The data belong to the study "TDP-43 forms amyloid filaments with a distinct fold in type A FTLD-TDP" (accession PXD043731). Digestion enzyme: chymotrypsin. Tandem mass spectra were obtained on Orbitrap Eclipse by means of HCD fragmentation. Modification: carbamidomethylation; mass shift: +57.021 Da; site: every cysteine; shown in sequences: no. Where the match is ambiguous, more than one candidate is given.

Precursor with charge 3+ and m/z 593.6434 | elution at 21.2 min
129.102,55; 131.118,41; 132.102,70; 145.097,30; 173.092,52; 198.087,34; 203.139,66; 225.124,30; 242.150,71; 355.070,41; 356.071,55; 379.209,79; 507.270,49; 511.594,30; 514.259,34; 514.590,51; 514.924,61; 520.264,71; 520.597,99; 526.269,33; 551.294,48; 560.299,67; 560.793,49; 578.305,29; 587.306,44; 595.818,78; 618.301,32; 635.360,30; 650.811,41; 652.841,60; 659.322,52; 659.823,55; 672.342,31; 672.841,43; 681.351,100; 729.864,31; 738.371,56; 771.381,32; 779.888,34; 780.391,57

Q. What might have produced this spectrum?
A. LQHGAKPNATTANGNTAL - very strong, 99%

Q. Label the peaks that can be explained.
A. [(132.102, "y1"), (145.097, "internal-AT-28"), (173.092, "internal-AT"), (203.139, "y2"), (225.124, "b2-17"), (242.150, "b2"), (379.209, "b3"), (507.270, "b5"), (551.294, "b11-18(2+)"), (560.299, "b11(2+)"), (587.306, "b12-17(2+)"), (595.818, "b12(2+)"), (635.360, "b6"), (652.841, "b13(2+)"), (672.841, "b14-17(2+)"), (681.351, "b14(2+)"), (729.864, "b15-17(2+)"), (738.371, "b15(2+)"), (779.888, "b16-18(2+)"), (780.391, "b16-18(2+) isotope")]

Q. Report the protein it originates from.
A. Ankyrin-2 (ANK2, Q01484), residues 781 to 798.

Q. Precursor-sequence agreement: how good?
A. The theoretical value, m/z 593.6430, yields a relative error of +0.7 ppm.